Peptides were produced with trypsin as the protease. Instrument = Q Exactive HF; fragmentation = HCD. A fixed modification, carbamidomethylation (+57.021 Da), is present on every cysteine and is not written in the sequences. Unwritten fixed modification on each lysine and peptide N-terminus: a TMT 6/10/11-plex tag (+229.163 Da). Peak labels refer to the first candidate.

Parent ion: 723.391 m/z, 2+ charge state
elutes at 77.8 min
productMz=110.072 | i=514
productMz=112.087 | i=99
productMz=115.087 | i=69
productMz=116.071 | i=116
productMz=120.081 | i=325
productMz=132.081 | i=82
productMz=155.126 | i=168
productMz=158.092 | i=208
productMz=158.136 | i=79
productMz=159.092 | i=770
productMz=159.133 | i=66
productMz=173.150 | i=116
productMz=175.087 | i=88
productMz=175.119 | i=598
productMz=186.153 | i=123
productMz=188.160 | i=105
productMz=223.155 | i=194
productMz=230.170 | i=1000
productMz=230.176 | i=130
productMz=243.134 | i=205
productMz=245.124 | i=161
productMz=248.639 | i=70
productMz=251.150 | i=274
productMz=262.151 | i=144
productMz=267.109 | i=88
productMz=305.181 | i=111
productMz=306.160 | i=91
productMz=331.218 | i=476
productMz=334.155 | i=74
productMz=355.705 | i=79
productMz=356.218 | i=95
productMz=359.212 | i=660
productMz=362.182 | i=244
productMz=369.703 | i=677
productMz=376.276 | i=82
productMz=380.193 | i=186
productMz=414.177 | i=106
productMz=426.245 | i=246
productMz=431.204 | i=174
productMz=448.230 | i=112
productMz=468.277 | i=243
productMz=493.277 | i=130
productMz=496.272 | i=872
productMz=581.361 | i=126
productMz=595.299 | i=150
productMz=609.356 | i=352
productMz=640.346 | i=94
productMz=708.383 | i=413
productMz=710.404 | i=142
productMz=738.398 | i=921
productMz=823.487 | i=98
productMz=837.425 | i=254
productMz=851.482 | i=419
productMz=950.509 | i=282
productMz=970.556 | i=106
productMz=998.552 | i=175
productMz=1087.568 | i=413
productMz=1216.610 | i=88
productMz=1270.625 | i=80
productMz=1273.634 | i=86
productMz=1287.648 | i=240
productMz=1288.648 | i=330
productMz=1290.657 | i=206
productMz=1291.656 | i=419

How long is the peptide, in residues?
9 residues in total.

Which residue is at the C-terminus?
Arginine, R.

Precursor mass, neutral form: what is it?
Neutral mass: 1444.767 Da; formula: (m/z − 1.00728) × 2.

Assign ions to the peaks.
y1 (175.12) | y2 (262.15) | y3 (448.23) | y4 (595.30) | y5 (708.38) | y6 (837.43) | y7 (950.51) | y8 (1087.57) | b1 (359.21) | b2 (496.27) | b3 (609.36) | b4 (738.40) | b4(2+) (369.70) | b5 (851.48) | b5(2+) (426.25) | b6 (998.55) | y1-17 (158.09) | y2-17 (245.12) | y3-17 (431.20) | a1 (331.22) | a2 (468.28) | a3 (581.36) | a4 (710.40) | a5 (823.49) | a6 (970.56) | HL-28 internal (223.16) | LE internal (243.13) | HL internal (251.15) | FW-28 internal (306.16) | FW internal (334.16) | LEL internal (356.22) | HLE-18 internal (362.18) | HLE internal (380.19) | HLEL internal (493.28) | imm. H (110.07) | imm. R-17 (112.09) | imm. F (120.08) | imm. W (159.09) | tag ion (230.17)

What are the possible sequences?
EHLELFWSR
P(correct): 0.99